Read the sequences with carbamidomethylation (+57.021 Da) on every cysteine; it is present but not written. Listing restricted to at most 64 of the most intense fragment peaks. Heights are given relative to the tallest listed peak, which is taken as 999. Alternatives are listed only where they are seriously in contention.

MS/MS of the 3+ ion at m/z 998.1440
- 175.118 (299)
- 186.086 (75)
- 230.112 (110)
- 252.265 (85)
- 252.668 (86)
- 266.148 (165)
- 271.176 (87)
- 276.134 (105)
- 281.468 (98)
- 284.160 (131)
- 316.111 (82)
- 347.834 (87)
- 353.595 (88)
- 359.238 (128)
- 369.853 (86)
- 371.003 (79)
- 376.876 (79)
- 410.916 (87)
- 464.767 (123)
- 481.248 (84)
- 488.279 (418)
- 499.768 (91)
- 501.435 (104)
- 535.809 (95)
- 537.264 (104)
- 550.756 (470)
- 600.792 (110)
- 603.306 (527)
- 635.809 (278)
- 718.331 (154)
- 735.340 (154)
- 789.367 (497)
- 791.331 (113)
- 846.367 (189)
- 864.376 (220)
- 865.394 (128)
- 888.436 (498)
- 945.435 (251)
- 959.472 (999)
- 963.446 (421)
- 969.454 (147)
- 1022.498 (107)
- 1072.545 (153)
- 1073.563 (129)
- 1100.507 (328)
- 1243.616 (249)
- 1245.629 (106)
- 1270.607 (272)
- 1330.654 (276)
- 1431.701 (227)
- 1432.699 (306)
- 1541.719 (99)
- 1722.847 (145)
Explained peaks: 175.12 (y1 +R), 359.24 (y3 +AL), 488.28 (y4 +E), 603.31 (y5 +D), 718.33 (y6 +D), 789.37 (y7 +A), 888.44 (y8 +V), 959.47 (y9 +A), 1072.55 (y10 +I), 1243.62 (y12 +GN), 1330.65 (y13 +S), 1431.70 (y14 +T), 284.16 (b2 +[Acetyl]-LQ), 735.34 (b6), 864.38 (b7 +E), 963.45 (b8 +V), 1100.51 (b9 +H), 550.76 (b9++), 1270.61 (b11 +VA), 635.81 (b11++), 271.18 (y2-NH3), 266.15 (b2-H2O), 846.37 (b7-H2O), 945.44 (b8-H2O), 186.09 (internal-QG), 230.11 (internal-QT), 316.11 (internal-DEA), 1432.70 (y14 isotope)
Best candidate: [Acetyl]-LQEQGHEVHVAYQTSGNIAVADDEALR (prob. 90%)
Elemental formula: C127H198N38O46 | Precursor error: -7.4 ppm | Share of listed intensity explained: 76% | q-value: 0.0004

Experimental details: Sample from Flavobacterium johnsoniae UW101. The sample: strain: UW101; material: soluble fraction; extract: SDS-PAGE gel bands, trypsin digest. The protein sample was treated with trypsin for digestion. The instrument was Orbitrap Fusion Lumos.